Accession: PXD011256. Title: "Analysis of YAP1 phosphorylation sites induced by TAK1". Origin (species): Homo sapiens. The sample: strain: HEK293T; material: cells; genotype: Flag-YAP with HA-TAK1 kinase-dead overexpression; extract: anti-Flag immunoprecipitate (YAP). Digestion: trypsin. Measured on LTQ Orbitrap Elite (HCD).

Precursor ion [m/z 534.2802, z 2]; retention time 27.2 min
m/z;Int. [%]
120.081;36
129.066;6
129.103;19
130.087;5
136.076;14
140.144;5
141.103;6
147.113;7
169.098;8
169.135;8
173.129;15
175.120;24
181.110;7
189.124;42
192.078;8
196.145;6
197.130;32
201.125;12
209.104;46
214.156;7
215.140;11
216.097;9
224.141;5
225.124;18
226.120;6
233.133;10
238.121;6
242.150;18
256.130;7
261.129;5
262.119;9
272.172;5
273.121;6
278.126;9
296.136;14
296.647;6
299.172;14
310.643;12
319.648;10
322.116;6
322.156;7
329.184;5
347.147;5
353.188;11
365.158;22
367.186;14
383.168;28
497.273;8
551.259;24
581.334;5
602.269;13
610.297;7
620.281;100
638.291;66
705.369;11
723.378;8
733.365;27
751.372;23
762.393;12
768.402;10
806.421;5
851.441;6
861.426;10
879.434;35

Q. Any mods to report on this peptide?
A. No modifications to list.

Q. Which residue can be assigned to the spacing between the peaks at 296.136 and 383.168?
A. The residue matching the gap of 87.032 is serine (S), residue mass 87.032.

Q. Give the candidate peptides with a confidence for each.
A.
1) AHSSPASLQLG [firm, 99%]

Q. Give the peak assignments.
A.
141.103  int. PA-CO
169.098  int. PA
173.129  int. SL-CO
181.110  a2+
189.124  y2+
201.125  int. SL
209.104  b2+
214.156  int. LQ-CO
238.121  int. SPA-H2O
242.150  int. LQ
256.130  int. SPA
278.126  b3-H2O+
296.136  b3+
299.172  y3-H2O+
310.643  b7-H2O++
319.648  b7++
329.184  int. SLQ
365.158  b4-H2O+
367.186  b8-H2O++
383.168  b4+
497.273  int. PASLQ
551.259  b6+
610.297  a7+
620.281  b7-H2O+
638.291  b7+
723.378  a8+
733.365  b8-H2O+
751.372  b8+
851.441  a9+
861.426  b9-H2O+
879.434  b9+